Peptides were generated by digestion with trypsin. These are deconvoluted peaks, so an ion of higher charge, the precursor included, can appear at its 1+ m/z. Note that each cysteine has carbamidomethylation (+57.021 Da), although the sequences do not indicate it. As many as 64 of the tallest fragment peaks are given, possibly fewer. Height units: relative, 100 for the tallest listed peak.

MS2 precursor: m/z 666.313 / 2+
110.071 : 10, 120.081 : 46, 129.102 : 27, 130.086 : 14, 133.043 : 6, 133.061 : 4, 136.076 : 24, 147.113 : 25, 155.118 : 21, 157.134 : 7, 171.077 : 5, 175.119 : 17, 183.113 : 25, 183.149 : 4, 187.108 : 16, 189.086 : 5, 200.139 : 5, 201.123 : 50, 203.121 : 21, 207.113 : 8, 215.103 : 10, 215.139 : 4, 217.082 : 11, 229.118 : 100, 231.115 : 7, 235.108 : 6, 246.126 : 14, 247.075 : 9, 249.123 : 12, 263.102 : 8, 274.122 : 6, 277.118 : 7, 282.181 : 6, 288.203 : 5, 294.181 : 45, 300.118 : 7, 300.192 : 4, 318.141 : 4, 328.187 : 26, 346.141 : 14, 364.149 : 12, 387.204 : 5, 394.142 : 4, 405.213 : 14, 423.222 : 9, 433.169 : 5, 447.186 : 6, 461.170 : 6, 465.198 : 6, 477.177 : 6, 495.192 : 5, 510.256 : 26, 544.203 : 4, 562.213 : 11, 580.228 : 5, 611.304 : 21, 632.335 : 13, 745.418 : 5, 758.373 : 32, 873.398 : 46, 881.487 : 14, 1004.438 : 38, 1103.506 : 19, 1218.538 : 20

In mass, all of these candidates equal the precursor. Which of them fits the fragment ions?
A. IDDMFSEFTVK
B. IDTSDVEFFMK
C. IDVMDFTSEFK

The answer is IDVMDFTSEFK, option C. The number of matched b and y ions is 4 for A, 4 for B and 12 for C.

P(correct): 0.99
Peak identities:
mz,ion
120.081,immonium F
129.102,y1-18
130.086,y1-17
147.113,y1
171.077,int. TS-18
187.108,int. DV-28
189.086,int. TS
201.123,a2
203.121,int. VM-28
215.103,int. DV
217.082,int. SE
229.118,b2
231.115,int. VM
235.108,int. DF-28
247.075,int. MD
249.123,int. FT
263.102,int. DF
277.118,int. EF
294.181,y2
300.192,a3
328.187,b3
346.141,int. DVM
364.149,int. DFT
394.142,int. MDF
405.213,y3-18
423.222,y3
461.170,int. DVMD
465.198,int. FTSE
495.192,int. MDFT
510.256,y4
611.304,y5
758.373,y6
873.398,y7
1004.438,y8
1103.506,y9
1218.538,y10